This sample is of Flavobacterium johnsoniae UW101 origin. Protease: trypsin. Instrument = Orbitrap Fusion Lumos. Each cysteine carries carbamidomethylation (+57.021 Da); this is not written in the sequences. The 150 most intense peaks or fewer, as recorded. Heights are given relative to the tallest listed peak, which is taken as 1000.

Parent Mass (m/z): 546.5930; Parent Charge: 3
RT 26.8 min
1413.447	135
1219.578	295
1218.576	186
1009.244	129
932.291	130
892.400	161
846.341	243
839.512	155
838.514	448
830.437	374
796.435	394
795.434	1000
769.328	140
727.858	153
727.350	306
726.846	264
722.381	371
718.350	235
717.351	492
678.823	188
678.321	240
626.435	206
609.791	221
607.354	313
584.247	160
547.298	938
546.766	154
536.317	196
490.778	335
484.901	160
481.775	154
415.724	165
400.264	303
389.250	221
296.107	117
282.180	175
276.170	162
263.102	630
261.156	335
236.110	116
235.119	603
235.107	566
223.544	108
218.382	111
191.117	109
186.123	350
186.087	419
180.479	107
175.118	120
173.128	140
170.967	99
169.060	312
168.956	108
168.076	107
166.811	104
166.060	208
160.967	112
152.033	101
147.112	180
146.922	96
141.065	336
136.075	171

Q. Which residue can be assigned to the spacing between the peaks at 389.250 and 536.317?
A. The residue mass of phenylalanine (F) is 147.068, which matches the gap of 147.067.

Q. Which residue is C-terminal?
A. The residue is lysine (K).

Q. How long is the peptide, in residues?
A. 14 residues long.

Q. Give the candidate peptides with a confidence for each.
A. ANPHYGEFDAFKNK (prob. 0.99)

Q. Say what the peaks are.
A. 136.075 Y immonium, 147.112 y1, 168.076 b2-18, 169.060 b2-17, 186.087 b2, 261.156 y2, 389.250 y3, 484.901 y12(3+), 536.317 y4, 584.247 internal PHYGE, 607.354 y5, 609.791 y10(2+), 678.321 y11(2+), 678.823 y11(2+) M+1, 722.381 y6, 726.846 y12(2+), 727.350 y12(2+) M+1, 727.858 y12(2+) M+2, 769.328 b7, 1218.576 y10